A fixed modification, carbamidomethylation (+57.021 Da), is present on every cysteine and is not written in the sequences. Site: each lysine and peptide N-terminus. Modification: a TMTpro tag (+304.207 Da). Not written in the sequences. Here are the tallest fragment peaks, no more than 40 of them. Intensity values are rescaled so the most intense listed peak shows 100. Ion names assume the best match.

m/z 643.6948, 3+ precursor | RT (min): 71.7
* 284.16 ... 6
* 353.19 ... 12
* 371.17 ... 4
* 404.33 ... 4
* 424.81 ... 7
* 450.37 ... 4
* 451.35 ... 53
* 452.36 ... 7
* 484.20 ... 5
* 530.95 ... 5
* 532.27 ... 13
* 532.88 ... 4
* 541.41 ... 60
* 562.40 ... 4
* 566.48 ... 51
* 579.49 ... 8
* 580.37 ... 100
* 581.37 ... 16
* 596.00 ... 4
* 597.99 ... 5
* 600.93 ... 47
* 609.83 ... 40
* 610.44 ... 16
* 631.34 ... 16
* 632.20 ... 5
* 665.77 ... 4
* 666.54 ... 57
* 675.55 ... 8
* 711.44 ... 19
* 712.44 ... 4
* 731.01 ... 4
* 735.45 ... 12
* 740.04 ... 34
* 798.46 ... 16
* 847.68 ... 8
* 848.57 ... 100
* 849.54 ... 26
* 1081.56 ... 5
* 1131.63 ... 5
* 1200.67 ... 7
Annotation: 451.35 (y1), 580.37 (y2), 711.44 (y3), 798.46 (y4), 1081.56 (y7), 541.41 (y7++), 597.99 (y8++), 404.33 (b1), 735.45 (b4), 848.57 (b5), 424.81 (b5++), 530.95 (b7++), 1131.63 (b8), 566.48 (b8++), 609.83 (b9++), 675.55 (b10++), 740.04 (b11++), 562.40 (y2-H2O), 532.27 (y7-H2O++), 1200.67 (b9-H2O), 600.93 (b9-H2O++), 666.54 (b10-H2O++), 731.01 (b11-H2O++), 452.36 (y1 isotope), 581.37 (y2 isotope), 712.44 (y3 isotope), 849.54 (b5 isotope)
Peptide: VSPFLPDASMEK
Match confidence: 99%
Chemical formula: C75[13C]14H143N15[15N]4O25S
Calculated monoisotopic mass: 1928.0574 Da
Error: +2.7 ppm
Matched intensity: 88%
Protein match: Interphotoreceptor matrix proteoglycan 2 (IMPG2, Q9BZV3)
Order not shown by the fragments: S2-F4, P6-D7

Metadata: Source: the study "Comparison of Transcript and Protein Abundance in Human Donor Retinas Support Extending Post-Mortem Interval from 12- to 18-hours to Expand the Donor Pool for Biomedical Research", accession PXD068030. Sampled organism(s): Homo sapiens. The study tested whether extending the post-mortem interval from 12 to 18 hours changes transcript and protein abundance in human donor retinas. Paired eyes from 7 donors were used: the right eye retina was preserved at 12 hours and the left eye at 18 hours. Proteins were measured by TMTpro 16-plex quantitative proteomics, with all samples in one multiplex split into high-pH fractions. Sample details: material: retina (macular punch inferior to fovea); mixed in multiplex: post-mortem interval 12 h and 18 h, 7 donors; fraction: high pH fraction 30% acetonitrile. Cleavage enzyme: trypsin. Spectra from Orbitrap Eclipse, fragmentation method CID. Low-resolution MS/MS; allow 0.5 m/z on fragment masses.